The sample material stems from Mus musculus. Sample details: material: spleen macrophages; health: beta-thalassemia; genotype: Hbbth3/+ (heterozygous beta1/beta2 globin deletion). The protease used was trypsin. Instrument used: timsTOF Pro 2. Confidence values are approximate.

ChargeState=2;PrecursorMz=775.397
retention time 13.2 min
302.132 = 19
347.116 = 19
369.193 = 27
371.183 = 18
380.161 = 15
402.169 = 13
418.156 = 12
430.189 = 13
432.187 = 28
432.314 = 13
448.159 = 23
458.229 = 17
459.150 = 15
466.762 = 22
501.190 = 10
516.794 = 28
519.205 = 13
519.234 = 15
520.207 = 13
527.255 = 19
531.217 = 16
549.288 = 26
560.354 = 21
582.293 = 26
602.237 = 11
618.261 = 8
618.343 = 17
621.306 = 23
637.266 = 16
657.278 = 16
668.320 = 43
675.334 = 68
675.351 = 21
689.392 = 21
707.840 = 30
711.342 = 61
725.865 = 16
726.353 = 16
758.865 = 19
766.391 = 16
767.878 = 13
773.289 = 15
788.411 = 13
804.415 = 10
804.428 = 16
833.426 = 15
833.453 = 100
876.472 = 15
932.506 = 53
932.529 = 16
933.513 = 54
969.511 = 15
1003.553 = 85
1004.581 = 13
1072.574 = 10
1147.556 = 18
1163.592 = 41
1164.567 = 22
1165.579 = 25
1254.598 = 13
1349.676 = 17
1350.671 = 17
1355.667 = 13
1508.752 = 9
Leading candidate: VTWC(+57.02)AVGSEEKRK
Match probability: 0.99
Modified residues: carbamidomethylation on C4
Monoisotopic mass: 1548.7719 Da
Matched intensity: 42%
Bonds covered: 8 of 12
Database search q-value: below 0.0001
Source protein: Lactotransferrin (Ltf, P08071)
Location: 363-375
Neutral mass: 1548.779 Da
Assignments: 560.354 y4; 689.392 y5; 833.453 y7; 932.506 y8; 466.762 y8++; 1003.553 y9; 1163.592 y10; 582.293 y10++; 1349.676 y11; 675.334 y11++; 725.865 y12++; 618.261 b5; 369.193 b3-H2O; 766.391 p-H2O++; 418.156 internal-WC(+57.02)A; 519.205 internal-TWC(+57.02)A; 933.513 y8 M+1; 1350.671 y11 M+1